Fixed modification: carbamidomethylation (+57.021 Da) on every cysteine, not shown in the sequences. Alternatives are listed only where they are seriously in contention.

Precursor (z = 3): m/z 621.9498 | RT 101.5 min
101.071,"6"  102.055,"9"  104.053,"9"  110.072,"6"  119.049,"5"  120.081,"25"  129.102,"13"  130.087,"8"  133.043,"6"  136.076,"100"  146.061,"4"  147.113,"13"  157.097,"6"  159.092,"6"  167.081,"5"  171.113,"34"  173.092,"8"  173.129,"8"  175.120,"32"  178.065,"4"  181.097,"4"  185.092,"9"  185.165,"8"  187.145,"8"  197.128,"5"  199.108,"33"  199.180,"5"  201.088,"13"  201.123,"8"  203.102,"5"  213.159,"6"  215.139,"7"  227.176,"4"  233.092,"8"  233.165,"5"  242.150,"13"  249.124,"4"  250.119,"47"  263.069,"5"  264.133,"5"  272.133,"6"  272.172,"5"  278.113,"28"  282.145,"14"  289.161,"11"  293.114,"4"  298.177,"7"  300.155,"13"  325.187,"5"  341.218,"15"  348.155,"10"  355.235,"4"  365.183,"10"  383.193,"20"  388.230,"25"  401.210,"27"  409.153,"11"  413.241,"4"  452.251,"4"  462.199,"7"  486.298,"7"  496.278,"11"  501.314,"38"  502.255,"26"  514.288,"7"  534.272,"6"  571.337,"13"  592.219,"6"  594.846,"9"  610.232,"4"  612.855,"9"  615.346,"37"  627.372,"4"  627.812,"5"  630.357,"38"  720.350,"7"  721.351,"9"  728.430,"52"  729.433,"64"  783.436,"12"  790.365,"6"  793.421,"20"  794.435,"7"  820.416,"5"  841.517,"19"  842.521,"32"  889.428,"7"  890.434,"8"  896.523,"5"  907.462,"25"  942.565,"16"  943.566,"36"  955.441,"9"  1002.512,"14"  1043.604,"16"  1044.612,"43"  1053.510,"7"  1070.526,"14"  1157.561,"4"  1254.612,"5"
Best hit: NYMSNPSYNYEIVNR
Match probability: 0.99
Mods: none | Formula: C81H118N22O27S | Theoretical neutral mass: 1862.8257 Da | Precursor error: +1.0 ppm | Intensity explained: 33% | Cleavages seen: 12 of 14 | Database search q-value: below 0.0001 | Protein's organism: Homo sapiens | Residues the ladder does not order: N1-Y2, S4-N5
Peak identities: 102.06 = Imm-E | 104.05 = Imm-M | 136.08 = Imm-Y | 175.12 = y1 | 250.12 = a2 | 272.13 = y2-17 | 278.11 = b2 | 289.16 = y2 | 348.16 = int(PSY) | 388.23 = y3 | 409.15 = b3 | 462.20 = int(NPSY) | 501.31 = y4 | 592.22 = b5-18 | 610.23 = b5 | 627.81 = y10^2 | 630.36 = y5 | 793.42 = y6 | 890.43 = y7-17 | 907.46 = y7 | 1053.51 = y8-17 | 1070.53 = y8 | 1157.56 = y9 | 1254.61 = y10
Further peaks fit a co-eluting peptide: TPTTILLTPER, charge 2, m/z 621.36; its peaks: 199.11 = b2 | 300.16 = b3 | 514.29 = b5 | 615.35 = y5 | 627.37 = b6 | 728.43 = y6 | 841.52 = y7 | 942.57 = y8 | 1043.60 = y9

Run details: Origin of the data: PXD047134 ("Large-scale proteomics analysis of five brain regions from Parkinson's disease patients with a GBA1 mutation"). Source species: Homo sapiens. The proteins had been digested by trypsin. Measured on Q Exactive HF (HCD).